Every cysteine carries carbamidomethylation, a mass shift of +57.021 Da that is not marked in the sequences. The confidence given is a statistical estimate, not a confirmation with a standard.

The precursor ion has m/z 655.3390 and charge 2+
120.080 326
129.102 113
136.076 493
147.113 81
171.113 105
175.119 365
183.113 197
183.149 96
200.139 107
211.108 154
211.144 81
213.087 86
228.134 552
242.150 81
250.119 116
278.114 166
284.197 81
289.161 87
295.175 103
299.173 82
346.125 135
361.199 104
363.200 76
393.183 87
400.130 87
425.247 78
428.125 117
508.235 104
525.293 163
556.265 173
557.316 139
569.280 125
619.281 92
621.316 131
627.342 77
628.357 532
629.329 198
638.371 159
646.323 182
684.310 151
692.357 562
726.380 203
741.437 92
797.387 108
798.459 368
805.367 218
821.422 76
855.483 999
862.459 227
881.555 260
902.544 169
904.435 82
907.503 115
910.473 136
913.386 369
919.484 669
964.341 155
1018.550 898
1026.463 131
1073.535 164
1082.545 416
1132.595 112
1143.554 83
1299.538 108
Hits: {"LNYGGIALM(ox)WR": "almost certain, 99%"}
Mods: oxidation on M9; Calculated monoisotopic mass: 1308.6649 Da; Precursor error: -1.1 ppm; Observed mass: 1308.663 Da; Residues whose order the peaks leave open: L1-N2, G5-I6
Fragment annotation: immonium Y (136.076), y1 (175.119), a2 (200.139), b2-NH3 (211.108), b2 (228.134), internal GIA (242.150), internal YGG (278.114), internal GGIA (299.173), y2 (361.199), a3 (363.200), y3 (508.235), y4-CH4SO (557.316), y4 (621.316), y5-CH4SO (628.357), y5 (692.357), y6-CH4SO (741.437), y7-CH4SO (798.459), y8-CH4SO (855.483), y7 (862.459), y8 (919.484), y9-CH4SO (1018.550), y9 (1082.545), y10-CH4SO (1132.595)
Apparently also in the isolation window: TGFLQDEVYLIDEQHR, 3+, precursor 654.99. Ions: y4 (569.280), y5 (684.310), y6 (797.387), y7 (910.473), y8 (1073.535)

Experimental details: Experimental condition: organism: Cuerna striata; material: spermatostyles (pooled from several males); extract: SDS-PAGE gel slice, in-gel tryptic digest; fraction: gel slice 3. Proteolysis was carried out with trypsin. Instrument: Orbitrap Fusion Lumos.